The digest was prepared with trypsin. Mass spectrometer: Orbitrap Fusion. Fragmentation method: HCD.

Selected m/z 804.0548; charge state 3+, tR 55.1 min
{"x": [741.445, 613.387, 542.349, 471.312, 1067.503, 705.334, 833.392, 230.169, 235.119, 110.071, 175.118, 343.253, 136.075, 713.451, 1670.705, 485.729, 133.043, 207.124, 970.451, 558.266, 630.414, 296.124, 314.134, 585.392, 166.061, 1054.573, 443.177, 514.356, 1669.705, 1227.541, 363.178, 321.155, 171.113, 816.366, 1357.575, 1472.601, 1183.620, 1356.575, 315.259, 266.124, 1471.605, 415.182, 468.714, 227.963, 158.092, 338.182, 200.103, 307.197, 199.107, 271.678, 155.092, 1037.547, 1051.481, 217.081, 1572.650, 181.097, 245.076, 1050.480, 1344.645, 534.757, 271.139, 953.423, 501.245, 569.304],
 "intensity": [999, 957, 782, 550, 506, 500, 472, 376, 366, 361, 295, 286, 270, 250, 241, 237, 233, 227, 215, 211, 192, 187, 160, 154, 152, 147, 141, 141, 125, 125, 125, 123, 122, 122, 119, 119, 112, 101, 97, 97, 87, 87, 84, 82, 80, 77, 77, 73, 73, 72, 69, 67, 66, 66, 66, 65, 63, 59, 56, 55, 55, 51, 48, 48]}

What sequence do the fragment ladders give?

Precursor: m/z 804.0548; charge: 3+; neutral mass: 2409.143 Da.

y ions: C-terminus first, starting mass water plus a proton (19.018):
y1 175.118: +156.100 = R
y2 338.182: +163.064 = Y
y3 501.245: +163.063 = Y
y4 558.266: +57.021 = G
y5 705.334: +147.068 = F
y6 833.392: +128.058 = Q
y7 970.451: +137.059 = H
y8 1067.503: +97.052 = P
y9 1227.541: +160.038 = C(+57.02)
y10 1356.575: +129.034 = E
y11 1471.605: +115.030 = D
y12 1572.650: +101.045 = T
y13 1669.705: +97.055 = P
Remaining mass between the last y ion and MH+: 740.44 = an open gap

b series read N-terminus first; origin at a proton (1.007):
b1 343.253: +342.246 = L/I with the terminal +229.16
b2 471.312: +128.059 = Q
b3 542.349: +71.037 = A
b4 613.387: +71.038 = A
b5 741.445: +128.058 = Q
b ion 1054.573: +313.128 = an open gap
b ion 1183.620: +129.047 = E

Assigned peptide (+229.16)-LQAAQPTDEC(+57.02)PHQFGYYR, theoretical mass 2409.137 Da. The ladders do not distinguish L from I.

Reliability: 99%
What each peak is: 110.07 [Imm-H]; 133.04 [Imm-C(cam)]; 136.08 [Imm-Y]; 158.09 [y1-NH3]; 171.11 [int PT-CO]; 175.12 [y1]; 181.10 [int PT-H2O]; 199.11 [int PT]; 200.10 [int QA]; 207.12 [int PH-CO]; 217.08 [int TD]; 230.17 [tag ion]; 235.12 [int PH]; 245.08 [int DE]; 266.12 [int HQ]; 271.14 [int QAA]; 296.12 [int PTD-H2O]; 314.13 [int PTD]; 315.26 [a1]; 321.16 [y2-NH3]; 338.18 [y2]; 343.25 [b1]; 363.18 [int PHQ]; 443.18 [int PTDE]; 471.31 [b2]; 485.73 [y7^2]; 501.25 [y3]; 514.36 [a3]; 542.35 [b3]; 558.27 [y4]; 585.39 [a4]; 613.39 [b4]; 705.33 [y5]; 713.45 [a5]; 741.45 [b5]; 816.37 [y6-NH3]; 833.39 [y6]; 953.42 [y7-NH3]; 970.45 [y7]; 1037.55 [b8-NH3]; 1050.48 [y8-NH3]; 1051.48 [y8-NH3+i]; 1054.57 [b8]; 1067.50 [y8]; 1183.62 [b9]; 1227.54 [y9]; 1356.58 [y10]; 1357.58 [y10+i]; 1471.61 [y11]; 1472.60 [y11+i]; 1572.65 [y12]; 1669.71 [y13]; 1670.71 [y13+i]